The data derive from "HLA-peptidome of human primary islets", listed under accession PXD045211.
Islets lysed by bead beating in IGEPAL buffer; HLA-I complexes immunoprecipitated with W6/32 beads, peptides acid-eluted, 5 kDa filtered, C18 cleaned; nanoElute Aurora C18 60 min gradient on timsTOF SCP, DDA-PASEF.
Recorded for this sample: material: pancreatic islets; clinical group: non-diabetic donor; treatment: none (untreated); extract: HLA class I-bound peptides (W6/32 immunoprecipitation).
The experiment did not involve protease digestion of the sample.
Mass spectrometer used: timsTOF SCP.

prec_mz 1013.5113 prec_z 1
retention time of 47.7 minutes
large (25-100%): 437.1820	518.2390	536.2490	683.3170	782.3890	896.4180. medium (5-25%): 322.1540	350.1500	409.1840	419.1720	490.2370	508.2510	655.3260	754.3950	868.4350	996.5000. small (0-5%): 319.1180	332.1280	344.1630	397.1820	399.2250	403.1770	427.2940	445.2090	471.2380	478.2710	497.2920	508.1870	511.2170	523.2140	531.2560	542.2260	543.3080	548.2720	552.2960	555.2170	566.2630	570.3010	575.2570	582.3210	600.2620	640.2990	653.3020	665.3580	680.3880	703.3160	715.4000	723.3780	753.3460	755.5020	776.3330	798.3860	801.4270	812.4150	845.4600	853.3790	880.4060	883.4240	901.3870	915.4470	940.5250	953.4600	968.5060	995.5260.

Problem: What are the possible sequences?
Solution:
1) [Gln->pyro-Glu]-QTHSVFVNV [0.99]

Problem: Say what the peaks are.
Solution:
478.27	y4
801.43	y7 +HSV
350.15	b3 +[Gln->pyro-Glu]-QTH
437.18	b4 +S
536.25	b5 +V
683.32	b6 +F
782.39	b7 +V
896.42	b8 +N
419.17	b4-H2O
518.24	b5-H2O
322.15	a3
409.18	a4
508.25	a5
655.33	a6
754.40	a7
868.44	a8
996.50	parent-NH3
471.24	int HSVF

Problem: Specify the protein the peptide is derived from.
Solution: Ribosome maturation protein SBDS (SBDS, Q9Y3A5), residues 52 to 60.